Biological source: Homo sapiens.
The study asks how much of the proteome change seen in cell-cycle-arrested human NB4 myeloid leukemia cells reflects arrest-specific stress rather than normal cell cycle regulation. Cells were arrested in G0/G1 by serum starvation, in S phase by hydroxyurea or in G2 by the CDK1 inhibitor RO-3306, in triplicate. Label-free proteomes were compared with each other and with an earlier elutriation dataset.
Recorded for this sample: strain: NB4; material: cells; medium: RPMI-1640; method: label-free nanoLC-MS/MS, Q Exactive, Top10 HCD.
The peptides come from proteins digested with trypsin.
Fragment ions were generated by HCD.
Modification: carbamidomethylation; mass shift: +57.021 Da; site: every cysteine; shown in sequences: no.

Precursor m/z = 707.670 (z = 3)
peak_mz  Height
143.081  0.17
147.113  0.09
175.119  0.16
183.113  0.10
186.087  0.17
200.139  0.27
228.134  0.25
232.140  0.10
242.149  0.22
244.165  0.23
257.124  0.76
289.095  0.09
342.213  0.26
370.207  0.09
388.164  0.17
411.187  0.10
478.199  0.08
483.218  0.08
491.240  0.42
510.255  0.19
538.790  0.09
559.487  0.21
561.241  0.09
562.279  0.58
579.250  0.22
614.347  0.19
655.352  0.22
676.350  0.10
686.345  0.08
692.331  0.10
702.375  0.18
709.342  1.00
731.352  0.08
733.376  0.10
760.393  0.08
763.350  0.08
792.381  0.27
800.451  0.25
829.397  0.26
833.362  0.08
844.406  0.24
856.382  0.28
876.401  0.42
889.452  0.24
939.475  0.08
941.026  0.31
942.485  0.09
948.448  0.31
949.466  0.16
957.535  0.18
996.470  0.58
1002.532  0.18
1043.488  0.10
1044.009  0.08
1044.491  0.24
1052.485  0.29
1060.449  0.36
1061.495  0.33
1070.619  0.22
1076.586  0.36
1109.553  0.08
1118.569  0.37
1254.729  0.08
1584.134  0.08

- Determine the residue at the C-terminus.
  Arginine (R)

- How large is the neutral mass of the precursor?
  2119.988 Da, calculated as (m/z − 1.00728) × 3.

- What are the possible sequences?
  AANIPEHNTIGFM(ox)FACVGR - 99%

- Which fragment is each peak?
  y1 +R at 175.119 | y2 +G at 232.140 | y4 +CV at 491.240 | y5 +A at 562.279 | y6 +F at 709.342 | y7 +M(ox) at 856.382 | y13^2 at 763.350 | y15^2 +PE at 876.401 | b2 +AA at 143.081 | b3 +N at 257.124 | b4 +I at 370.207 | b9 at 948.448 | b11 +IG at 1118.569 | y7-CH4SO at 792.381 | y9-CH4SO at 996.470 | y10-CH4SO at 1109.553 | y13-CH4SO^2 at 731.352 | y15-CH4SO^2 at 844.406 | b8-H2O at 829.397 | a4 at 342.213 | internal-AN at 186.087 | internal-NI-CO at 200.139 | internal-NI at 228.134 | internal-ACVG at 388.164 | internal-PEHNT at 579.250 | internal-PEHNTI at 692.331

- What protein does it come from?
  F-box only protein 22 (FBXO22, Q8NEZ5), residues 311 to 329.

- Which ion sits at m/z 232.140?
  The annotation at m/z 232.140 is y2, which stands for the last 2 residues (GR), charge 1+.

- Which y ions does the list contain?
  y1, y2, y4, y5, y6, y7, y13 and y15.